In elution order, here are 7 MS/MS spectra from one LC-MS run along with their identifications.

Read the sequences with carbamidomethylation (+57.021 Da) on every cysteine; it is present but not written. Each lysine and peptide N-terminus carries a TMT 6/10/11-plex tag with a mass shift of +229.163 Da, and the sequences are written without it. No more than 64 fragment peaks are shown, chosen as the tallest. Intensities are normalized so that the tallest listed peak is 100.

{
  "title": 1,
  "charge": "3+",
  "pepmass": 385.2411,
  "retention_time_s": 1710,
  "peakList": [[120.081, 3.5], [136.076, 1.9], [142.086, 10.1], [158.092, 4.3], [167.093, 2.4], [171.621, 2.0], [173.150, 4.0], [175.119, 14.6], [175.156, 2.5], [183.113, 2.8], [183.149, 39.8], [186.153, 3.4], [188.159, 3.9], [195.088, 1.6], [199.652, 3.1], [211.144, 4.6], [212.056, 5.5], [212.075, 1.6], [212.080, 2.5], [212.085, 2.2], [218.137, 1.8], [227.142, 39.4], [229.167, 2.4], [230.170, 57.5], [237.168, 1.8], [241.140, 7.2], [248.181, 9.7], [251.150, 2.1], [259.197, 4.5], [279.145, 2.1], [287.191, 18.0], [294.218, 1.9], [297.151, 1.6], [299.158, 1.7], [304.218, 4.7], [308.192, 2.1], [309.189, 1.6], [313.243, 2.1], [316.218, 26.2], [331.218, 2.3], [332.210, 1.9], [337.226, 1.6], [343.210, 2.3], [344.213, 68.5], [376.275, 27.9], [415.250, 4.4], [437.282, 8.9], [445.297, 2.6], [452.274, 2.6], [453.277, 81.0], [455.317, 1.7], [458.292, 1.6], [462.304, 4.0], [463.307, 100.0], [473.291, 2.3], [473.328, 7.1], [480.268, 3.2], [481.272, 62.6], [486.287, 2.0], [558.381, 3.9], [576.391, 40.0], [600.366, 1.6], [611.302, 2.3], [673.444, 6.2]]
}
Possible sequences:
- GGHPLSK | very high
Modified residues: only the fixed ones | Matched intensity: 74% | From protein: Copper chaperone for superoxide dismutase (Ccs, Q9WU84) | Location: 210-216 | Species: Mus musculus | Neutral mass: 1152.701 Da
Peak identities: {"167.09": "GH-CO internal", "183.15": "PL-CO internal", "195.09": "GH internal", "211.14": "PL internal", "230.17": "cleaved tag", "241.14": "b(3)++", "259.20": "a(1)", "287.19": "b(1)", "316.22": "a(2)", "337.23": "y(4)++", "344.21": "b(2)", "376.28": "y(1)", "445.30": "y(2)-H2O", "453.28": "a(3)", "463.31": "y(2)", "481.27": "b(3)", "558.38": "y(3)-H2O", "576.39": "y(3)", "673.44": "y(4)"}

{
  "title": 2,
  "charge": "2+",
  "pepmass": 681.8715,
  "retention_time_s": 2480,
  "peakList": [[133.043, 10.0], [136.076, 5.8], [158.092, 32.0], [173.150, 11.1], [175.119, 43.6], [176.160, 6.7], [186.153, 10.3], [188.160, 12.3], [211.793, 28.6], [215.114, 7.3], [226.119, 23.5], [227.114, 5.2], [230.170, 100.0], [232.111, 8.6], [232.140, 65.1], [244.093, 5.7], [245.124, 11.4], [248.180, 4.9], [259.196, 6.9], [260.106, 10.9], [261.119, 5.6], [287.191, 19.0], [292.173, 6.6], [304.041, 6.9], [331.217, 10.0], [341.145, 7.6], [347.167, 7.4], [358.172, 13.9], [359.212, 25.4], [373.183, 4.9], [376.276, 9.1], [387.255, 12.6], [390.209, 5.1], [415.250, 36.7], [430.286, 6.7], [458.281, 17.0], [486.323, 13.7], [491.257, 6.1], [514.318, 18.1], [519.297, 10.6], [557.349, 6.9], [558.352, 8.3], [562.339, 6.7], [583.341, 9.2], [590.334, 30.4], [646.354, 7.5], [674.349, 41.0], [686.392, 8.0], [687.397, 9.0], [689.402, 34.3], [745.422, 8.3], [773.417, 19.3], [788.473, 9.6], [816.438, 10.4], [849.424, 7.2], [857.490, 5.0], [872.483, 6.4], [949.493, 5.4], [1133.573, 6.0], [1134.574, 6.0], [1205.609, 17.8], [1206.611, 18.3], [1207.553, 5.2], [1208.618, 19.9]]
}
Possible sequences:
- GQVCVVTGASR | very high
Modified residues: only the fixed ones | Matched intensity: 43% | From protein: Dehydrogenase/reductase SDR family member 1 (Dhrs1, Q99L04) | Location: 7-17 | Species: Mus musculus | Neutral mass: 1361.728 Da
Peak identities: {"133.04": "imm. C(cam)", "158.09": "y(1)-NH3", "175.12": "y(1)", "230.17": "cleaved tag", "245.12": "y(2)-NH3", "259.20": "a(1)", "287.19": "b(1)", "373.18": "y(4)-NH3", "387.26": "a(2)", "390.21": "y(4)", "415.25": "b(2)", "486.32": "a(3)", "491.26": "y(5)", "514.32": "b(3)", "646.35": "a(4)", "674.35": "b(4)", "745.42": "a(5)", "773.42": "b(5)", "849.42": "y(8)", "872.48": "b(6)"}

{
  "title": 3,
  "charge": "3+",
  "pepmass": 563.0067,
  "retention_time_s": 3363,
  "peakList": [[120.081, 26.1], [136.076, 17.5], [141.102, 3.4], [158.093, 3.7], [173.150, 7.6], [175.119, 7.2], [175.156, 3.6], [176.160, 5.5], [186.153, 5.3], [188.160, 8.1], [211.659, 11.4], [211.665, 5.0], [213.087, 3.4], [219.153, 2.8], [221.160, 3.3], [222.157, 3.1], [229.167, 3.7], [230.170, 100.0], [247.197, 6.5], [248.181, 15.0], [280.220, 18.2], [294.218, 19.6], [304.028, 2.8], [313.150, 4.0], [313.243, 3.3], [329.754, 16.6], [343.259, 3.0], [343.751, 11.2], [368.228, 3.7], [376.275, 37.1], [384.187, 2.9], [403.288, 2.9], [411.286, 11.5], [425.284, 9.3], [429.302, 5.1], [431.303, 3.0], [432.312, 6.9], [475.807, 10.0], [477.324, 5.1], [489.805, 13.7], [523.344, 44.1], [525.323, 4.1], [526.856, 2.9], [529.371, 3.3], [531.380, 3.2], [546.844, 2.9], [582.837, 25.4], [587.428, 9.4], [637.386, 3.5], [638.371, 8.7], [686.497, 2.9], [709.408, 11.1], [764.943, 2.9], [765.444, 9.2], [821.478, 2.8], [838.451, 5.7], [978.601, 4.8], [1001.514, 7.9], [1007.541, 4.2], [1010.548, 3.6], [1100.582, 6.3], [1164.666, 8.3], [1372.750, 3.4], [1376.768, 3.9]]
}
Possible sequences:
- KVYEADFK | very high
Modified residues: only the fixed ones | Matched intensity: 61% | From protein: Transcription factor A, mitochondrial (Tfam, P40630) | Location: 96-103 | Species: Mus musculus | Neutral mass: 1685.998 Da
Peak identities: {"120.08": "imm. F", "136.08": "imm. Y", "230.17": "cleaved tag", "294.22": "b(1)++", "343.75": "b(2)++", "376.28": "y(1)", "425.28": "b(3)++", "489.81": "b(4)++", "523.34": "y(2)", "525.32": "b(5)++", "582.84": "b(6)++", "587.43": "b(1)", "638.37": "y(3)", "686.50": "b(2)", "709.41": "y(4)", "838.45": "y(5)", "978.60": "b(4)", "1001.51": "y(6)", "1100.58": "y(7)", "1164.67": "b(6)"}

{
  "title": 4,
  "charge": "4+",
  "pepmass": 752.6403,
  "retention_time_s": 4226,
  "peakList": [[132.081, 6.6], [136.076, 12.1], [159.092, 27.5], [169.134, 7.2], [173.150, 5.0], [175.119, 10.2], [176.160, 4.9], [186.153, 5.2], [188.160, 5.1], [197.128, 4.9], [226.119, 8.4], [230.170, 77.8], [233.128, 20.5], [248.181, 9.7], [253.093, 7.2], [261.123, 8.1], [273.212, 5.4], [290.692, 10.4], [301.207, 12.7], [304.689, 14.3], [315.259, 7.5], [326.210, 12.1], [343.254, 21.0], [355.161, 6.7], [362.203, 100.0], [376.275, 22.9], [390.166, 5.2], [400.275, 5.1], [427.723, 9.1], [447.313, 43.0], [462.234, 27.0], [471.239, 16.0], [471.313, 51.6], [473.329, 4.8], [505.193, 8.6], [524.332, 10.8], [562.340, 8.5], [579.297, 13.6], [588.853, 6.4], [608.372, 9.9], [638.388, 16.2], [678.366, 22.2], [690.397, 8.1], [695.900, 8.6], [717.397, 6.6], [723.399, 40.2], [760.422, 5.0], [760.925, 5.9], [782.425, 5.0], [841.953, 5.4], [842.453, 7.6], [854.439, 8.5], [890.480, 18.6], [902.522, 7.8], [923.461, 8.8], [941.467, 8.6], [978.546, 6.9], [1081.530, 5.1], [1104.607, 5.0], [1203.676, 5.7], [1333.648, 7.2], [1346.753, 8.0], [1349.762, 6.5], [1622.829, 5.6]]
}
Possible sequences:
- LQHDMSWTPYEDVEKQDAK | very high
Modified residues: only the fixed ones | Matched intensity: 74% | From protein: Uncharacterized protein C1orf50 homolog (Q5EBG8) | Location: 154-172 | Species: Mus musculus | Neutral mass: 3006.532 Da
Peak identities: {"136.08": "imm. Y", "159.09": "imm. W", "230.17": "cleaved tag", "233.13": "PY-CO internal", "253.09": "HD internal", "261.12": "PY internal", "304.69": "b(3)++", "315.26": "a(1)", "343.25": "b(1)", "362.20": "b(4)++", "376.28": "y(1)", "390.17": "PYE internal", "427.72": "b(5)++", "447.31": "y(2)", "462.23": "b(6)-H2O++", "471.24": "b(6)++", "471.31": "b(2)", "505.19": "PYED internal", "524.33": "y(5)++", "562.34": "y(3)", "588.85": "y(6)++", "608.37": "b(3)", "638.39": "y(7)++", "690.40": "y(4)", "695.90": "y(8)++", "723.40": "b(4)", "760.42": "y(9)++", "760.93": "y(9)++ iso1", "841.95": "y(10)++", "842.45": "y(10)++ iso1", "854.44": "b(5)", "890.48": "y(11)++", "923.46": "b(6)-H2O", "941.47": "b(6)"}

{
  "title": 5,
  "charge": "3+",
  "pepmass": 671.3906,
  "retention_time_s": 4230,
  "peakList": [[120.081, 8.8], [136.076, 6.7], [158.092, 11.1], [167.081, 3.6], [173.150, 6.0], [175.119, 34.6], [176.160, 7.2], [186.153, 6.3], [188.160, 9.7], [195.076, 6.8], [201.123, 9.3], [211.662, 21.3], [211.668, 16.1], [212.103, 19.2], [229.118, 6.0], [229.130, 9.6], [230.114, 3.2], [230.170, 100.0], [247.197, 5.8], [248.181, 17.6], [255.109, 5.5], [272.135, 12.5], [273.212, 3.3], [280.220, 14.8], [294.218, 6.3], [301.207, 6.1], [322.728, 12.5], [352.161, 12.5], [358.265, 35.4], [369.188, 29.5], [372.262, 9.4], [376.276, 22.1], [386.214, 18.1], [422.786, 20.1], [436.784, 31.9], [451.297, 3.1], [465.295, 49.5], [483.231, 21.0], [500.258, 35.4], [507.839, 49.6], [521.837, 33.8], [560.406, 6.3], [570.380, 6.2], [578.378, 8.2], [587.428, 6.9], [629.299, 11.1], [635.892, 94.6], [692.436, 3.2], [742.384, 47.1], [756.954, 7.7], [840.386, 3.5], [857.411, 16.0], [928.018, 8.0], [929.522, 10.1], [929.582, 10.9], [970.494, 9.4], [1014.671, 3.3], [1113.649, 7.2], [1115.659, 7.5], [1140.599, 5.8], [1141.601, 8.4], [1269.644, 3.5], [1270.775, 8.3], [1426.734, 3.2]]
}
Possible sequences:
- KGVEGLIDIENPNR | very high
Modified residues: only the fixed ones | Matched intensity: 65% | From protein: 28 kDa heat- and acid-stable phosphoprotein (Pdap1, Q3UHX2) | Location: 75-88 | Species: Mus musculus | Neutral mass: 2011.150 Da
Peak identities: {"158.09": "y(1)-NH3", "175.12": "y(1)", "201.12": "VE-CO internal", "212.10": "NP internal", "229.12": "VE internal", "230.17": "cleaved tag", "272.14": "y(2)-NH3", "294.22": "b(1)++", "322.73": "b(2)++", "369.19": "y(3)-NH3", "372.26": "b(3)++", "386.21": "y(3)", "436.78": "b(4)++", "465.30": "b(5)++", "483.23": "y(4)-NH3", "500.26": "y(4)", "521.84": "b(6)++", "578.38": "b(7)++", "587.43": "b(1)", "629.30": "y(5)", "635.89": "b(8)++", "692.44": "b(9)++", "742.38": "y(6)", "756.95": "b(10)++", "840.39": "y(7)-NH3", "857.41": "y(7)", "929.58": "b(5)", "970.49": "y(8)", "1140.60": "y(10)", "1269.64": "y(11)", "1270.78": "b(8)"}

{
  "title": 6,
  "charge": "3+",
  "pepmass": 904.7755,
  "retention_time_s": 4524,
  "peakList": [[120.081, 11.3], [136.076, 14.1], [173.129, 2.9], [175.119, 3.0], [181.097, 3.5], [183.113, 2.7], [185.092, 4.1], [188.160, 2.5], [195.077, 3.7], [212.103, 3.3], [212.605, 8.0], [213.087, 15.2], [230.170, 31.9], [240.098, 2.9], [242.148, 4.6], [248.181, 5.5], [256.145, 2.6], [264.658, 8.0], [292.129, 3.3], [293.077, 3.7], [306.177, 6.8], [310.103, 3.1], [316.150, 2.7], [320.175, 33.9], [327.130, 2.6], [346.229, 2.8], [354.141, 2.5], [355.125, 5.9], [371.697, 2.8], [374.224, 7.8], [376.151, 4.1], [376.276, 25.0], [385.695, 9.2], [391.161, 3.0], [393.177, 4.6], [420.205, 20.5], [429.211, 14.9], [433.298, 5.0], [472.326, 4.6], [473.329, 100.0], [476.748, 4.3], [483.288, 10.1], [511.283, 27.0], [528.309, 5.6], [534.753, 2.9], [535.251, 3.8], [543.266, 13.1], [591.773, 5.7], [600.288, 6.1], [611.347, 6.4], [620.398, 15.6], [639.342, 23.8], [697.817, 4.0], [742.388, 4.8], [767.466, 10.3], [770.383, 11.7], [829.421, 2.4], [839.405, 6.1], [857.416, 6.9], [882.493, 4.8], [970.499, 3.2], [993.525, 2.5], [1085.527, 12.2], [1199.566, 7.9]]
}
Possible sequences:
- GSHQMSLDNPDYQQDFFPK | very high
Modified residues: only the fixed ones | Matched intensity: 85% | From protein: Epidermal growth factor receptor (Egfr, Q01279) | Location: 1161-1179 | Species: Mus musculus | Neutral mass: 2711.305 Da
Peak identities: {"120.08": "imm. F", "136.08": "imm. Y", "185.09": "PD-CO internal", "212.10": "NP internal", "213.09": "PD internal", "230.17": "cleaved tag", "256.15": "b(3)++", "292.13": "YQ internal", "316.15": "SLD internal", "320.18": "b(4)++", "327.13": "DNP internal", "346.23": "a(2)", "374.22": "b(2)", "376.15": "PDY internal", "376.28": "y(1)", "385.70": "b(5)++", "391.16": "QDF internal", "420.21": "b(6)-H2O++", "429.21": "b(6)++", "473.33": "y(2)", "476.75": "b(7)-H2O++", "483.29": "a(3)", "511.28": "b(3)", "534.75": "b(8)-NH3++", "535.25": "b(8)-NH3++ iso1", "543.27": "b(8)++", "591.77": "b(9)-NH3++", "600.29": "b(9)++", "611.35": "a(4)", "620.40": "y(3)", "639.34": "b(4)", "697.82": "b(11)-NH3++", "742.39": "a(5)", "767.47": "y(4)", "770.38": "b(5)", "829.42": "a(6)", "839.41": "b(6)-H2O", "857.42": "b(6)", "882.49": "y(5)", "970.50": "b(7)", "993.53": "y(6)-NH3", "1085.53": "b(8)", "1199.57": "b(9)"}

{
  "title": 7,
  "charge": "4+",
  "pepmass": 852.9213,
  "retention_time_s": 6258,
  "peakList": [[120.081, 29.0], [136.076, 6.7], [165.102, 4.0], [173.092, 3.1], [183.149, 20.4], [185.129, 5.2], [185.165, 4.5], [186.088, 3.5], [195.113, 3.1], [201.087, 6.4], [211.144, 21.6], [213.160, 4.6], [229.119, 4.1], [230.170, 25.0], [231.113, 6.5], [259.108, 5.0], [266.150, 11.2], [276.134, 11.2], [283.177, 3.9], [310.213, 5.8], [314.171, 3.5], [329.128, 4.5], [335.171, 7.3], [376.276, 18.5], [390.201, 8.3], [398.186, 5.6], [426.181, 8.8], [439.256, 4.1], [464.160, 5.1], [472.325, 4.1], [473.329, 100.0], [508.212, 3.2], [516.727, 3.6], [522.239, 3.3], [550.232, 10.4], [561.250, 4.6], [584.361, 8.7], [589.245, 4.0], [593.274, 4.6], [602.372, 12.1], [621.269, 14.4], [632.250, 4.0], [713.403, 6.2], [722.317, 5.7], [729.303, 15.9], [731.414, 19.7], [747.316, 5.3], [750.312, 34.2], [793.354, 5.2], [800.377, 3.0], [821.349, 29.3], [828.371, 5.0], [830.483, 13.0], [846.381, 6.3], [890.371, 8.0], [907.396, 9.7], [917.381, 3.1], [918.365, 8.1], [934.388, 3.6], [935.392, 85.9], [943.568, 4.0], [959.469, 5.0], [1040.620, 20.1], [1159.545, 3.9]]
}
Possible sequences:
- CCAEANPPACYGTVLAEFQPLVEEPK | very high
Modified residues: only the fixed ones | Matched intensity: 84% | From protein: Albumin (Alb, P07724) | Location: 384-409 | Species: Mus musculus | Neutral mass: 3407.656 Da
Peak identities: {"120.08": "imm. F", "136.08": "imm. Y", "173.09": "AE-CO internal", "183.15": "PL-CO internal", "185.13": "LA internal", "185.17": "VL-CO internal", "186.09": "AN internal", "195.11": "PP internal", "201.09": "AE internal", "211.14": "PL internal", "213.16": "VL internal", "229.12": "VE internal", "230.17": "cleaved tag", "266.15": "PPA internal", "276.13": "FQ internal", "310.21": "PLV internal", "314.17": "LAE internal", "329.13": "PAC internal", "376.28": "y(1)", "390.20": "b(1)", "426.18": "PPAC internal", "439.26": "PLVE internal", "473.33": "y(2)", "522.24": "a(2)", "550.23": "b(2)", "584.36": "y(3)-H2O", "589.25": "PPACY internal", "593.27": "a(3)", "602.37": "y(3)", "621.27": "b(3)", "713.40": "y(4)-H2O", "722.32": "a(4)", "731.41": "y(4)", "750.31": "b(4)", "793.35": "a(5)", "821.35": "b(5)", "830.48": "y(5)", "907.40": "a(6)", "917.38": "b(6)-H2O", "918.37": "b(6)-NH3", "935.39": "b(6)", "943.57": "y(6)", "1040.62": "y(7)"}

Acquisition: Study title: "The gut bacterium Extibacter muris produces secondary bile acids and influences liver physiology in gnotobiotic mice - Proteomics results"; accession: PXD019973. The sample is from Mus musculus. The sample: material: liver. Peptides were generated by digestion with trypsin. Measurements were performed with Q Exactive HF as the instrument.